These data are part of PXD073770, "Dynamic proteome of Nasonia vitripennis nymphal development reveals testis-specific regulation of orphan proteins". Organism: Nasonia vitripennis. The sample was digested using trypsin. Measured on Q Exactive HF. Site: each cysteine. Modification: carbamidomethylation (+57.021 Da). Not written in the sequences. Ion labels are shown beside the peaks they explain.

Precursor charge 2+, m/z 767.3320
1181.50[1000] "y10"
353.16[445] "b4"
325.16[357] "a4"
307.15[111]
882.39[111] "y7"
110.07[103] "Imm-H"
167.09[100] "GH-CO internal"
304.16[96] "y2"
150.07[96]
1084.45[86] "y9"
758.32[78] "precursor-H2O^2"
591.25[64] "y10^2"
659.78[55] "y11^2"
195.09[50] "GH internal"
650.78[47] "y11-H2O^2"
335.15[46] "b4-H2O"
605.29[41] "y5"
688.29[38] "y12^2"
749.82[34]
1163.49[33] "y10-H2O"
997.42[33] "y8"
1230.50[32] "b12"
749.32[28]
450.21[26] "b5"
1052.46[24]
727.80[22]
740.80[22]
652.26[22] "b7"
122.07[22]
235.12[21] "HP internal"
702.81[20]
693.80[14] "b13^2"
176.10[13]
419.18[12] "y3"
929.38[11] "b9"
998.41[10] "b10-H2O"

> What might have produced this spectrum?
1. GTGHPSDNYSVDRE	0.99

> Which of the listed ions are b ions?
b4, b5, b7, b9, b12 and b13.